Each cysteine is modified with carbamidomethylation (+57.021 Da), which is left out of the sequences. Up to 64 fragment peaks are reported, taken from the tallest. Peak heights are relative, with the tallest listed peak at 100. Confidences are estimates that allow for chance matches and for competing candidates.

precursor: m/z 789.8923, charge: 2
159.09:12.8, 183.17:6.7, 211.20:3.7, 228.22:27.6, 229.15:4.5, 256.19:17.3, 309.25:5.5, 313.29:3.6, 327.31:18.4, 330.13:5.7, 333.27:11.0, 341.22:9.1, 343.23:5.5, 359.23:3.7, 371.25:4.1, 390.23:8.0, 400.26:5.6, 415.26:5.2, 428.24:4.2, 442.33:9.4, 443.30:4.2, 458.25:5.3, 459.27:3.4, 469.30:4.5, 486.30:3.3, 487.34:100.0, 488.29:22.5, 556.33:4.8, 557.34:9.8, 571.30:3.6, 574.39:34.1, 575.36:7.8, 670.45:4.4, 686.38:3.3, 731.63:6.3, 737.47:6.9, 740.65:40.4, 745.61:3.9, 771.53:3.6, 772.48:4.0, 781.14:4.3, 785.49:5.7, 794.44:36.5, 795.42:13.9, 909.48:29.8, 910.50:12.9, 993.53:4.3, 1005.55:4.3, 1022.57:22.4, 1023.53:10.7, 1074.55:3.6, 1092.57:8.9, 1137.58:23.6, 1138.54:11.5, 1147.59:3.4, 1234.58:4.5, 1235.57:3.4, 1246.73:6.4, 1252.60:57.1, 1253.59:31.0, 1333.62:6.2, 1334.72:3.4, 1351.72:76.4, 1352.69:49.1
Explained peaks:
333.27 y2
390.23 y3
487.34 y4
574.39 y5
737.47 y6
794.44 y7
909.48 y8
1022.57 y9
1137.58 y10
1252.60 y11
1351.72 y12
740.65 y13++
228.22 b2
327.31 b3
442.33 b4
557.34 b5
670.45 b6
785.49 b7
1092.57 b10
1246.73 b12
469.30 y4-H2O
556.33 y5-H2O
1234.58 y11-H2O
1333.62 y12-H2O
211.20 b2-NH3
309.25 b3-H2O
1074.55 b10-H2O
781.14 p-H2O++
159.09 W immonium
488.29 y4 isotope
575.36 y5 isotope
795.42 y7 isotope
910.50 y8 isotope
1023.53 y9 isotope
1138.54 y10 isotope
1253.59 y11 isotope
1352.69 y12 isotope
Top candidate: VKVDDLDGYSPGWK (confidence 99%)
Monoisotopic mass: 1577.7726 Da
Error: -1.6 ppm
Bond coverage: 12 of 13
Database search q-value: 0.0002
Neutral mass: 1577.770 Da
Order taken from the database: W13-K14

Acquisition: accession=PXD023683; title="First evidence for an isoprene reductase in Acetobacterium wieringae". Sample details: organism: enrichment culture (Acetobacterium wieringae and Comamonas sp.); material: cells; medium: H2/bicarbonate minimal medium; treatment: isoprene; time: 10 days. Peptides were produced with trypsin as the protease. The spectra come from Orbitrap Fusion Lumos, and fragmentation was by HCD. Fragment masses are of low resolution, good to about 0.5 m/z.